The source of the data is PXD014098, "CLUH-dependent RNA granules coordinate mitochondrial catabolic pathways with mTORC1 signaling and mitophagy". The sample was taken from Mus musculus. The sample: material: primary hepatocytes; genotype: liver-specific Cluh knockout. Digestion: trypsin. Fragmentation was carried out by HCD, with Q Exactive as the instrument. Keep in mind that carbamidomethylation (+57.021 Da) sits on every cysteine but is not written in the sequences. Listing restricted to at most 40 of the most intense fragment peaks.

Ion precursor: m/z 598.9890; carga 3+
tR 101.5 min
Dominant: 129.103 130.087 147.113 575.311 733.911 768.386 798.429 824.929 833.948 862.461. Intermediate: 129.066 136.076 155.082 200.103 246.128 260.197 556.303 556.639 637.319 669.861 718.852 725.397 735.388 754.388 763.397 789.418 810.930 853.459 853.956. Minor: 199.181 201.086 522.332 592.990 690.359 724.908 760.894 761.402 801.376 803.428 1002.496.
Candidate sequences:
  AGAEGFVRVDRDYVLK	99%
Modifications: none
Formula: C80H127N23O24
Calculated mass: 1793.9424 Da
Backbone bonds with an ion: 9 of 15
Precursor neutral mass: 1793.945 Da
Marked peaks: [(129.066, "b(2)+"), (129.103, "y(1)-H2O+"), (130.087, "y(1)-NH3+"), (136.076, "immonium Y"), (147.113, "y(1)+"), (200.103, "b(3)+"), (201.086, "internal AE"), (260.197, "y(2)+"), (522.332, "y(4)+"), (556.303, "y(14)+++"), (556.639, "y(14)+++ isotope"), (575.311, "y(15)+++"), (592.990, "p-H2O+++"), (637.319, "b(12)++"), (718.852, "b(13)++"), (724.908, "y(12)-H2O++"), (725.397, "y(12)-NH3++"), (733.911, "y(12)++"), (768.386, "b(14)++"), (798.429, "y(13)++"), (824.929, "b(15)++"), (833.948, "y(14)++"), (853.459, "y(15)-H2O++"), (853.956, "y(15)-NH3++"), (862.461, "y(15)++"), (1002.496, "b(10)+")]